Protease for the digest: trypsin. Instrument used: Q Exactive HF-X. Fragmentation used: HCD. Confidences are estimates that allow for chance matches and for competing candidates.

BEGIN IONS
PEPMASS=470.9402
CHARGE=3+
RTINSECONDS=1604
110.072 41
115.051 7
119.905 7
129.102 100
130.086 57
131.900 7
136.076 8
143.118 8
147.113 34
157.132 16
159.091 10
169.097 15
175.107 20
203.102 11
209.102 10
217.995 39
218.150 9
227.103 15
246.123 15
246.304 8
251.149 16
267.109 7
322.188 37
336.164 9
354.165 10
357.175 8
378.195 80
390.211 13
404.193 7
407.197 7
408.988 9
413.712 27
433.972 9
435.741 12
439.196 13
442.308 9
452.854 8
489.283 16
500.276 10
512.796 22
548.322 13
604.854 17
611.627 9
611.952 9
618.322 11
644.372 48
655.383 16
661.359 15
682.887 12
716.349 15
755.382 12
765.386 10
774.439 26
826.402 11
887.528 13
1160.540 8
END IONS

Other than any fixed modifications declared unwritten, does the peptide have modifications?
No modification to report.

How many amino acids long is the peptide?
13 residues long.

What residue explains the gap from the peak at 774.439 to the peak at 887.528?
The interval measures 113.089 and matches leucine or isoleucine (L/I), residue mass 113.084.

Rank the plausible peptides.
TTLAHIIANNSKK
ID confidence: near certain, 99%

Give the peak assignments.
y1-H2O = 129.102, y1-NH3 = 130.086, Imm-H = 110.072, y1 = 147.113, y7 = 774.439, y9²⁺ = 512.796, a2 = 175.107, y11²⁺ = 604.854, y12²⁺ = 655.383, y6 = 661.359, y10²⁺ = 548.322, y8 = 887.528, b2 = 203.102
Probably mixed in: LAHEVGWK (2+, m/z 470.26): b3 = 322.188, y3 = 390.211, y4 = 489.283, y5 = 618.322, y6 = 755.382